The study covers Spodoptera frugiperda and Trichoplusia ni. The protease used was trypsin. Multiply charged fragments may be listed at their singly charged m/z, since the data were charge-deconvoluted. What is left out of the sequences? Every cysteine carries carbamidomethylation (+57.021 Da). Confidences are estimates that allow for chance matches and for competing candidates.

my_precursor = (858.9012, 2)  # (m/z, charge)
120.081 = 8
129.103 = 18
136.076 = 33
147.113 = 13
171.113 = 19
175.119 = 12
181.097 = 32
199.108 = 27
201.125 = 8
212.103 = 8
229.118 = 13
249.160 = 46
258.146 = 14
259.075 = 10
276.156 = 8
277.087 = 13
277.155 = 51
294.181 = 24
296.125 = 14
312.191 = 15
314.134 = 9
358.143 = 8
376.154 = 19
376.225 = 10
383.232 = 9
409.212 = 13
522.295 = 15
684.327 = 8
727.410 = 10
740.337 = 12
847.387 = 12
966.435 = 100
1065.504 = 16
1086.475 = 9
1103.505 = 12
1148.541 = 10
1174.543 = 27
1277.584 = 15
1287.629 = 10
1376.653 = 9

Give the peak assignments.
175.12 y1 +R
740.34 y5
966.44 y7 +PE
1065.50 y8 +V
277.16 b2 +YL
376.23 b3 +V
1148.54 y9-CH4SO
1277.58 y10-CH4SO
1376.65 y11-CH4SO
249.16 a2
358.14 internal VEM(+15.99)-H2O
376.15 internal VEM(+15.99)
136.08 Y immonium

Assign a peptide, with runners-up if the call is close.
YLVEM(+15.99)VPEYELCR
Match confidence: confident, 99%